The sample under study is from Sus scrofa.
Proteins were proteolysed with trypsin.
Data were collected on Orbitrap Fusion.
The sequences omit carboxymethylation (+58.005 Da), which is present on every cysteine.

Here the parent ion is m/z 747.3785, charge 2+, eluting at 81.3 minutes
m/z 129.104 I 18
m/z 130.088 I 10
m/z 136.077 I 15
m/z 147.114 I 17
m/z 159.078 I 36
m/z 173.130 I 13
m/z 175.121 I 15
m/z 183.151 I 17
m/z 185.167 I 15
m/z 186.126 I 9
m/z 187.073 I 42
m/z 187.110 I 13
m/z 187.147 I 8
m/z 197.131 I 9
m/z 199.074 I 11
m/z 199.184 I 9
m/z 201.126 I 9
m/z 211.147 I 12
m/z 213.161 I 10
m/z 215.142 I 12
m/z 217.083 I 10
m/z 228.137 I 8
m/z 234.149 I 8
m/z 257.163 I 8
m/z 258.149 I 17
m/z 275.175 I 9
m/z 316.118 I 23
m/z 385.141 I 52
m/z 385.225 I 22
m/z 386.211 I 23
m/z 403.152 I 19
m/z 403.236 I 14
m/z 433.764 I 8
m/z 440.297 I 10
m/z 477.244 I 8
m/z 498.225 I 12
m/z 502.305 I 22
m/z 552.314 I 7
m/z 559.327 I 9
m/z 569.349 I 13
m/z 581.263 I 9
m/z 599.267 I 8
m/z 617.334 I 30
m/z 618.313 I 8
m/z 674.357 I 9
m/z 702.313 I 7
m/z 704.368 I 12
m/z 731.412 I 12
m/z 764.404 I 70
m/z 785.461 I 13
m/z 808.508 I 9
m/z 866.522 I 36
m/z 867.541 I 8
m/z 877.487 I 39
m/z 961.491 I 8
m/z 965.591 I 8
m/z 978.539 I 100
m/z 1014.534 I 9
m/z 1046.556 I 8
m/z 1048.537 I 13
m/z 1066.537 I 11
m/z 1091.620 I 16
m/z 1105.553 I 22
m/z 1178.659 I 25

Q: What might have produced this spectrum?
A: DAESITLFDVQQK 0.99

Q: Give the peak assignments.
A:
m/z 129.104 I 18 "y1-H2O"
m/z 130.088 I 10 "y1-NH3"
m/z 136.077 I 15 "?"
m/z 147.114 I 17 "y1"
m/z 159.078 I 36 "a2"
m/z 173.130 I 13 "internal SI-CO"
m/z 175.121 I 15 "?"
m/z 183.151 I 17 "?"
m/z 185.167 I 15 "?"
m/z 186.126 I 9 "?"
m/z 187.073 I 42 "b2"
m/z 187.110 I 13 "?"
m/z 187.147 I 8 "internal IT-CO"
m/z 197.131 I 9 "internal IT-H2O"
m/z 199.074 I 11 "internal ES-H2O"
m/z 199.184 I 9 "?"
m/z 201.126 I 9 "internal SI"
m/z 211.147 I 12 "?"
m/z 213.161 I 10 "?"
m/z 215.142 I 12 "internal IT"
m/z 217.083 I 10 "internal ES"
m/z 228.137 I 8 "internal VQ"
m/z 234.149 I 8 "?"
m/z 257.163 I 8 "y2-H2O"
m/z 258.149 I 17 "y2-NH3"
m/z 275.175 I 9 "y2"
m/z 316.118 I 23 "b3"
m/z 385.141 I 52 "b4-H2O"
m/z 385.225 I 22 "y3-H2O"
m/z 386.211 I 23 "y3-NH3"
m/z 403.152 I 19 "b4"
m/z 403.236 I 14 "y3"
m/z 433.764 I 8 "?"
m/z 440.297 I 10 "?"
m/z 477.244 I 8 "internal TLFD"
m/z 498.225 I 12 "b5-H2O"
m/z 502.305 I 22 "y4"
m/z 552.314 I 7 "?"
m/z 559.327 I 9 "?"
m/z 569.349 I 13 "?"
m/z 581.263 I 9 "?"
m/z 599.267 I 8 "?"
m/z 617.334 I 30 "y5"
m/z 618.313 I 8 "?"
m/z 674.357 I 9 "?"
m/z 702.313 I 7 "?"
m/z 704.368 I 12 "?"
m/z 731.412 I 12 "?"
m/z 764.404 I 70 "y6"
m/z 785.461 I 13 "?"
m/z 808.508 I 9 "?"
m/z 866.522 I 36 "?"
m/z 867.541 I 8 "?"
m/z 877.487 I 39 "y7"
m/z 961.491 I 8 "?"
m/z 965.591 I 8 "?"
m/z 978.539 I 100 "y8"
m/z 1014.534 I 9 "?"
m/z 1046.556 I 8 "?"
m/z 1048.537 I 13 "?"
m/z 1066.537 I 11 "?"
m/z 1091.620 I 16 "y9"
m/z 1105.553 I 22 "?"
m/z 1178.659 I 25 "y10"

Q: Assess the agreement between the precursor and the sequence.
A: The error is +1.0 ppm, given a calculated m/z of 747.3777.

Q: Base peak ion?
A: That's y8 at m/z 978.539, in other words the last 8 residues (TLFDVQQK), charge 1+.

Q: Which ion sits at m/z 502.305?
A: m/z 502.305 is identified as y4, representing the last 4 residues (VQQK), charge 1+.

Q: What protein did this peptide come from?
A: Coatomer subunit alpha (A0A8D1HYW8), residues 499 to 511; the same sequence is also encoded elsewhere (other genes: 8).